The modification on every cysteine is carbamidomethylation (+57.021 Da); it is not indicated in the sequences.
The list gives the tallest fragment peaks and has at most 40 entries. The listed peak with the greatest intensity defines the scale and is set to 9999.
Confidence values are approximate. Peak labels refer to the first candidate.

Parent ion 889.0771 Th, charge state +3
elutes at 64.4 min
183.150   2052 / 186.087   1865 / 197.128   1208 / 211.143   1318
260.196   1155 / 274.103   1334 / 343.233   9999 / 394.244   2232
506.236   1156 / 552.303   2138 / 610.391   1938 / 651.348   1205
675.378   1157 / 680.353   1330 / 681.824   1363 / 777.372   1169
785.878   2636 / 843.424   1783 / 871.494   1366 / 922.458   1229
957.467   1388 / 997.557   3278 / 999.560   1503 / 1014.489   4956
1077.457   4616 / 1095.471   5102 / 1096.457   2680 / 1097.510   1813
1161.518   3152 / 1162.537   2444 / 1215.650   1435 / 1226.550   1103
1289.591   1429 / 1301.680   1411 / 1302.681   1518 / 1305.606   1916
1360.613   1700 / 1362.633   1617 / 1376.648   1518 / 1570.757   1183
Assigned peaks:
  183.150 internal PI-28
  186.087 b2
  197.128 internal VP
  211.143 internal PI
  260.196 y2
  552.303 y4
  777.372 y13-17^2
  785.878 y13^2
  843.424 y6
  957.467 y7
  1014.489 y8
  1077.457 b10-18
  1095.471 b10
  1161.518 y9
  1289.591 y10
  1305.606 b12
  1360.613 y11
  1376.648 b13
  1570.757 y13
Assignment: GQDEDQVHSVPIAQM[+15.9949]GNYQEYLK, very high, 99%
Modifications: oxidation on M15
Calculated mass: 2664.2126 Da
Mass error: -1.2 ppm
Intensity explained: 50%
Cleavages seen: 10 of 22
Organism: Homo sapiens

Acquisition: Organism of origin: Homo sapiens. Recorded for this sample: method: label-free. The digestion used trypsin. Fragmentation was done with HCD.